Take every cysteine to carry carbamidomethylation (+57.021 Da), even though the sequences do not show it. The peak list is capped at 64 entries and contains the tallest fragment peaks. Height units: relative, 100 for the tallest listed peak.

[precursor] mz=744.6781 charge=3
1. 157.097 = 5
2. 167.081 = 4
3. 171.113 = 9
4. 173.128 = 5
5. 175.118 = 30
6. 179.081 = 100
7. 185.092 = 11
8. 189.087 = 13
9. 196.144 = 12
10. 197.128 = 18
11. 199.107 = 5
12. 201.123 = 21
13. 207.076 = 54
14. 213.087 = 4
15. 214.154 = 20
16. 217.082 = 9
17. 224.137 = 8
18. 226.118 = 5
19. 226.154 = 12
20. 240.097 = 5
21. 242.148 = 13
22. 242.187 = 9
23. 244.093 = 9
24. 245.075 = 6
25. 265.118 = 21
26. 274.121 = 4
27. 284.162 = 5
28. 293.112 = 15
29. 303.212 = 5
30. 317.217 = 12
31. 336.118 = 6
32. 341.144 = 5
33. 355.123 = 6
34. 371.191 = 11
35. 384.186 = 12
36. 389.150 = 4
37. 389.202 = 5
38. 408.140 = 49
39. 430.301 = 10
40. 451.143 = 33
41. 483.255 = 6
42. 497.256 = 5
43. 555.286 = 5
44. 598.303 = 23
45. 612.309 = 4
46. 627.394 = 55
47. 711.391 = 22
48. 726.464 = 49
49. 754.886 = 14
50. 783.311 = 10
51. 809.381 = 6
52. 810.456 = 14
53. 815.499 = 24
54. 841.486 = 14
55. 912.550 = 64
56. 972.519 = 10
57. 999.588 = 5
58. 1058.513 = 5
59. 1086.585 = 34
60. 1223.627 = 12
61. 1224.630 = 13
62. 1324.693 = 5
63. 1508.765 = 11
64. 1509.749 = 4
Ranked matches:
1. (+43.01)-YEDICPSTHNMDVPNIKR	0.99
Modifications: carbamylation on the N-terminus
Chemical formula: C93H146N28O32S2
Theoretical neutral mass: 2231.0099 Da
Precursor error: +1.1 ppm
Explained intensity: 53%
Stretches of unproven order: I4-C5, P6-S7, P14-I16
Assignments: 179.081 a1, 627.394 y5, 207.076 b1, 726.464 y6, 1086.585 y9, 451.143 b3, 175.118 y1, 197.128 VP internal, 841.486 y7, 754.886 y13++, 189.087 ST internal, 1224.630 y10 iso1, 1223.627 y10, 1508.765 y13, 185.092 PS internal, 972.519 y8, 217.082 ED-CO internal, 242.187 IK internal, 245.075 ED internal, 336.118 b2, 303.212 y2, 157.097 PS-CO internal, 1324.693 y11, 612.309 y10++, 167.081 PS-H2O internal, 389.150 DIC internal, 274.121 IC internal

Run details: In terms of species, the sample is from Homo sapiens. Experimental condition: material: cultured cells; fraction: HILIC fraction 13. Enzymatic digestion was performed using trypsin. Fragmented by HCD.